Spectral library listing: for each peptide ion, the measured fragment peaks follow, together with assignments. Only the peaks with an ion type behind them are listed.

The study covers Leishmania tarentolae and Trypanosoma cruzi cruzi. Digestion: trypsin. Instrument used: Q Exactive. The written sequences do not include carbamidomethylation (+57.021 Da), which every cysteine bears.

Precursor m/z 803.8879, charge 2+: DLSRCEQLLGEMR
175.1188 22 y1
229.1166 4 b2
289.1322 10 y2-NH3
306.1588 59 y2
472.2486 8 b4
492.2238 15 y4
605.3113 8 y5
689.8309 9 y11 2+
718.3822 6 y6
746.3729 100 y12 2+
761.3248 8 b6
794.8832 21 precursor-H2O 2+
795.3744 33 precursor-NH3 2+
846.4453 16 y7
975.4847 8 y8
1002.4620 9 b8
1115.5508 11 b9
1135.5228 15 y9
1172.5668 6 b10
1301.6099 31 b11
1432.6526 8 b12
How sure: 99%

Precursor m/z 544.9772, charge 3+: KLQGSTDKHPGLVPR
175.1192 15 y1
242.1853 12 b2
272.1720 10 y2
484.3208 8 y4
541.3483 14 y5
638.3989 100 y6
730.3729 19 b7
775.4545 10 y7
858.4684 9 b8
How sure: 99%